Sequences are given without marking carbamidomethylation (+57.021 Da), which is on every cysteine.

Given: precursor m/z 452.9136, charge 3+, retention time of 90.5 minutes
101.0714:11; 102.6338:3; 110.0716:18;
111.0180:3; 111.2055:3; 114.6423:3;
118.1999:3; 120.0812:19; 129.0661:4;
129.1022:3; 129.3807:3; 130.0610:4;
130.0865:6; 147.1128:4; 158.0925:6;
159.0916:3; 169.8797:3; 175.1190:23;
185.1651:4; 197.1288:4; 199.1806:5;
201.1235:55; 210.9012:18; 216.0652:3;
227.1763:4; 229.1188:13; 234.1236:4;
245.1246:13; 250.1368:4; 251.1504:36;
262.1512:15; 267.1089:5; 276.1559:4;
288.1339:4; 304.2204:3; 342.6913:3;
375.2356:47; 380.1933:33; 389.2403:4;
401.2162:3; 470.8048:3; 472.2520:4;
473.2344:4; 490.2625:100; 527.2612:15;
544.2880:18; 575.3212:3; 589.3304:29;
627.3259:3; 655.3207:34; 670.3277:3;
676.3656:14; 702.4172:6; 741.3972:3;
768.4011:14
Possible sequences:
1) LHEFQLVDLSR: very strong, 99%
Elemental formula: C61H97N17O18
Monoisotopic mass: 1355.7197 Da
Matched intensity: 76%
Specificity: one end was not made by the enzyme
Ion assignments:
- 175.1190: y1
- 262.1512: y2
- 375.2356: y3
- 490.2625: y4
- 589.3304: y5
- 702.4172: y6
- 251.1504: b2
- 380.1933: b3
- 527.2612: b4
- 655.3207: b5
- 768.4011: b6
- 158.0925: y1-NH3
- 245.1246: y2-NH3
- 472.2520: y4-H2O
- 473.2344: y4-NH3
- 627.3259: a5
- 201.1235: LS internal
- 229.1188: DL internal
- 267.1089: HE internal
- 101.0714: Q immonium
- 110.0716: H immonium
- 120.0812: F immonium

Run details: The sample was obtained from Homo sapiens. Digestion enzyme: trypsin. Instrument: Q Exactive HF, HCD.